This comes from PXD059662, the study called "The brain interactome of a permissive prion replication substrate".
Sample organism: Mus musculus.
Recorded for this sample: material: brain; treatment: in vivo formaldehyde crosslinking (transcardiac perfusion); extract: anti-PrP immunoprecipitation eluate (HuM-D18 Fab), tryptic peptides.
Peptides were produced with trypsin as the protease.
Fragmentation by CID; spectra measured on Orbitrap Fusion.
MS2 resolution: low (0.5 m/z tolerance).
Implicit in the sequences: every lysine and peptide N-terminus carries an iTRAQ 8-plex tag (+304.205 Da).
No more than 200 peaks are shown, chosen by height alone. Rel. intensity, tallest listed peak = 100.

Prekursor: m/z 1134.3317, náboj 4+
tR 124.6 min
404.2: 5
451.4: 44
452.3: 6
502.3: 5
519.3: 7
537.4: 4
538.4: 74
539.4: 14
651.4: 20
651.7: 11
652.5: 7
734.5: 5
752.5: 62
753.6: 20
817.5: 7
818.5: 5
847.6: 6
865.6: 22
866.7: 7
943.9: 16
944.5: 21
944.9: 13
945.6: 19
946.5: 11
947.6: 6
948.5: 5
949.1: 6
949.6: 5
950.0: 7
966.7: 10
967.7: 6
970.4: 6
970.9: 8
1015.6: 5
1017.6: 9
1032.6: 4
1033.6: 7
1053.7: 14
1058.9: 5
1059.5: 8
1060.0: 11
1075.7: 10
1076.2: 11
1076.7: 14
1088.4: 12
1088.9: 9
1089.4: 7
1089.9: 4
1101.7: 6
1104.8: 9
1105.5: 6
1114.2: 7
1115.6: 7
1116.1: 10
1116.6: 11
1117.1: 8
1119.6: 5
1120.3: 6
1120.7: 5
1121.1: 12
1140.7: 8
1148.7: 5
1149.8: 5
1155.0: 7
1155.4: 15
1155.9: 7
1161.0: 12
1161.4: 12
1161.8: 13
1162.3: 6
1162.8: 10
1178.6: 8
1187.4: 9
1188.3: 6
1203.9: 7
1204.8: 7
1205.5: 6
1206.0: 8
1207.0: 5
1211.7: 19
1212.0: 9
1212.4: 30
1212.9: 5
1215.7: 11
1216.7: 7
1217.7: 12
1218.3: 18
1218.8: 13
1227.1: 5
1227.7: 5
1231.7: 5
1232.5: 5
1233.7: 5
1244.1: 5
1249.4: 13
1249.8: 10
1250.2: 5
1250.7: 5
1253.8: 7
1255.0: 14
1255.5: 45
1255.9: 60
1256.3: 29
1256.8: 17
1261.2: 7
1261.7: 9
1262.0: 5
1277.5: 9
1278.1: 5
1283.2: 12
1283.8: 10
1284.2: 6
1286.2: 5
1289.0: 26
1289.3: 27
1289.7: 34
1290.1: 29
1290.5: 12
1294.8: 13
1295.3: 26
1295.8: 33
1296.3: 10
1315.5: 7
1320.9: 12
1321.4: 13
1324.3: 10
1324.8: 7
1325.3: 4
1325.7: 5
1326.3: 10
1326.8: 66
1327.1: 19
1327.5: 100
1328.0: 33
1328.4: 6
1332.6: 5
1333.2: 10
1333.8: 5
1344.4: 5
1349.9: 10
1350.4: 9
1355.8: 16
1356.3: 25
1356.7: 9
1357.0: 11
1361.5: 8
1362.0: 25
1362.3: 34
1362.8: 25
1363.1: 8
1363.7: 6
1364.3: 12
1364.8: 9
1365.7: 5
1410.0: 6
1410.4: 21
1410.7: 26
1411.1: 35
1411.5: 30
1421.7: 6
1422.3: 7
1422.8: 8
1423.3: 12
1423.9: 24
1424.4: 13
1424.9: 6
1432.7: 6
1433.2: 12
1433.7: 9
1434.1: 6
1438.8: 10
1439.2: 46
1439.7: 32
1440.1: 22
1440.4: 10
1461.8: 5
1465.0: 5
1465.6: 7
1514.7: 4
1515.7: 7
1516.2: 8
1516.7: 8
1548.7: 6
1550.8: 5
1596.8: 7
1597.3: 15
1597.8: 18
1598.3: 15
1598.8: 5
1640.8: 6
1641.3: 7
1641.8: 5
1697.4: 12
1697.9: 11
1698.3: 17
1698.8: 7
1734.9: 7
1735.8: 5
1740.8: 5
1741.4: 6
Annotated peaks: 404.2 b1, 451.4 y1, 452.3 y1 M+1, 519.3 b2, 538.4 y2, 539.4 y2 M+1, 651.4 y3, 752.5 y4, 753.6 y4 M+1, 817.5 b5, 865.6 y5, 866.7 y5 M+1, 966.7 y6, 967.7 y6 M+1, 1032.6 b7, 1053.7 y7, 1104.8 b18²⁺, 1140.7 y8, 1212.4 y17-H2O²⁺, 1253.8 y9, 1350.4 y19²⁺, 1364.3 b20²⁺, 1597.3 b24²⁺, 1697.4 b26²⁺
Rank 1: VDNALQSGNSQESVTEQ[+0.9840]DSKDSTYSLSSTLTLSK with an M+1 precursor (0.45); or VDNALQ[+0.9840]SGNSQESVTEQDSKDSTYSLSSTLTLSK with an M+1 precursor (0.25)